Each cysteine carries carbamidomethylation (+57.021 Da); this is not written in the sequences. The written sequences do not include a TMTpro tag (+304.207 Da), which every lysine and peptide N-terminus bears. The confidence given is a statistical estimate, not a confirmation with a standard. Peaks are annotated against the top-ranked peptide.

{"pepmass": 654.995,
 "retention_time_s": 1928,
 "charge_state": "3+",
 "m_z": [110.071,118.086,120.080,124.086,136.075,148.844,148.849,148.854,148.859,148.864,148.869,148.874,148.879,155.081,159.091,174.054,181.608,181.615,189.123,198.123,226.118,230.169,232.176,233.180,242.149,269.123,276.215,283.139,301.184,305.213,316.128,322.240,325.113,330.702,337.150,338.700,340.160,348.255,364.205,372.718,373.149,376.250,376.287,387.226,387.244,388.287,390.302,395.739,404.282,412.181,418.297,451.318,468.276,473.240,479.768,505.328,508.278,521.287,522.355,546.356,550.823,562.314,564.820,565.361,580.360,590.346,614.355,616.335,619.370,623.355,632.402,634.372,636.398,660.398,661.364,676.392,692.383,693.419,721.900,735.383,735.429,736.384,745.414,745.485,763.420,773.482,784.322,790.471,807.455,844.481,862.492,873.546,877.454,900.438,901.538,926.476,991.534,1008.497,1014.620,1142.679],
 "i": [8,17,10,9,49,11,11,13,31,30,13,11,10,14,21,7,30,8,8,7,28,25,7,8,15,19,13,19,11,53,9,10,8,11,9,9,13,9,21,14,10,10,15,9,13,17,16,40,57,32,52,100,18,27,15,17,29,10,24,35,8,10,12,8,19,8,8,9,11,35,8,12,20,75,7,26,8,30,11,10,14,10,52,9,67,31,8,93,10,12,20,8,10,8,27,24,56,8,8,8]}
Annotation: y1+ = 118.09, y2+ = 189.12, b1+ = 404.28, b2+ = 505.33, b3+ = 619.37, b4+ = 676.39, b5+ = 763.42, b6+ = 862.49, b7+ = 991.53, b5-H2O+ = 745.41, b6-H2O+ = 844.48, a1+ = 376.29, a5+ = 735.43, imm. W = 159.09, intact tag = 305.21
Likeliest peptide: VTNGSVEPQGEWEGAV 0.99
PTMs: only the fixed ones; Calculated monoisotopic mass: 1961.9655 Da; Explained intensity: 22%; Bonds covered: 9 of 15; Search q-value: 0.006; Source protein: Protein GPR107 (GPR107, Q5VW38); Order taken from the database: P8-G14

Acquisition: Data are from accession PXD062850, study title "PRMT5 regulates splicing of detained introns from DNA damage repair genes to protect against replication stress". Origin (species): Homo sapiens. Experimental condition: material: Merkel cell carcinoma cells. Digestion enzyme: trypsin. The spectra come from Orbitrap Eclipse, and fragmentation was by HCD.